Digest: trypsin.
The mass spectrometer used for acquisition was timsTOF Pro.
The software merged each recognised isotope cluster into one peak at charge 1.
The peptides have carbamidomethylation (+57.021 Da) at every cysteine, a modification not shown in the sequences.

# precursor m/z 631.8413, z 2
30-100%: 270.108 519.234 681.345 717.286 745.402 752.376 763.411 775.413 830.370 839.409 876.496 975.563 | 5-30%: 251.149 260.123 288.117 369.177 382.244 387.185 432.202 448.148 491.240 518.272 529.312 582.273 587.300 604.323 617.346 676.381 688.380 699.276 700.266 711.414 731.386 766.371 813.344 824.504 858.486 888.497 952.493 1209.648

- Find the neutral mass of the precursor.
  Neutral mass = 2 × (m/z − 1.00728) = 1261.668 Da.

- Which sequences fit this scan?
  * DATVLSFFHIL (0.99)

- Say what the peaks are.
  251.149  int. HI
260.123  a3
270.108  b3-H2O
288.117  b3
369.177  b4-H2O
382.244  y3
387.185  b4
432.202  int. FFH
519.234  int. SFFH
529.312  y4
587.300  b6
676.381  y5
745.402  y6-H2O
763.411  y6
858.486  y7-H2O
876.496  y7
975.563  y8

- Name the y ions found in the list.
  y3, y4, y5, y6, y7 and y8.

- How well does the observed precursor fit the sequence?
  Calculation gives m/z 631.8426, hence an error of -2.1 ppm.

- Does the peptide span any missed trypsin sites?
  No.

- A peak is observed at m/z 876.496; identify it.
  The annotation at m/z 876.496 is y7, which stands for the last 7 residues (LSFFHIL), charge 1+.